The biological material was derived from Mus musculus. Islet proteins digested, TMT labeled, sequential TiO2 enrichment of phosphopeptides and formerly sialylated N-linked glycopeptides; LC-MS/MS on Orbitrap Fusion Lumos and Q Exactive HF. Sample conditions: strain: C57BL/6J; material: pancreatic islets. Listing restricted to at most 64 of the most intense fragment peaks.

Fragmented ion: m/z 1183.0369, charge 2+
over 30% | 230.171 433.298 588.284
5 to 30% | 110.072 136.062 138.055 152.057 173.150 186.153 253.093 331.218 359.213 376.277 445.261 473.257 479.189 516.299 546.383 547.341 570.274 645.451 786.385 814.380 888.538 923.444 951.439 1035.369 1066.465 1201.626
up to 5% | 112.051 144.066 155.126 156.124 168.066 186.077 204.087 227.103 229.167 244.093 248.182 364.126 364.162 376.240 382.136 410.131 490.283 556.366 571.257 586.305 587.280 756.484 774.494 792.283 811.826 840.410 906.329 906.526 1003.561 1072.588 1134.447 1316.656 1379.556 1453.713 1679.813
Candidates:
1. [TMT6plex]-ENDPEHDES[Phospho]DNEVLGK[TMT6plex], very strong
Elemental formula: C89[13C]8H152N23[15N]2O41P
Monoisotopic mass: 2364.0524 Da
Precursor error: +2.9 ppm
From protein: Oxysterol-binding protein-related protein 8 (Osbpl8, B9EJ86)
Species: Mus musculus
Ions assigned: immonium H (110.072) | internal PE (227.103) | intact tag (230.171) | internal NE (244.093) | internal HD (253.093) | a1 (331.218) | b1 (359.213) | internal EHD-H2O (364.126) | internal PEH (364.162) | y1 (376.277) | internal EHD (382.136) | y2 (433.298) | a2 (445.261) | b2 (473.257) | internal DPEH (479.189) | y3 (546.383) | b3-H2O (570.274) | b3-NH3 (571.257) | b3 (588.284) | y4 (645.451) | y5-H2O (756.484) | y5 (774.494) | a5 (786.385) | b12-H3PO4²⁺ (811.826) | b5 (814.380) | y13-H3PO4²⁺ (840.410) | y6 (888.538) | a6 (923.444) | b6 (951.439) | y7 (1003.561) | b7 (1066.465) | y8-H3PO4 (1072.588) | y9-H3PO4 (1201.626) | y10-H3PO4 (1316.656) | b10-H3PO4 (1379.556) | y11-H3PO4 (1453.713) | y13-H3PO4 (1679.813)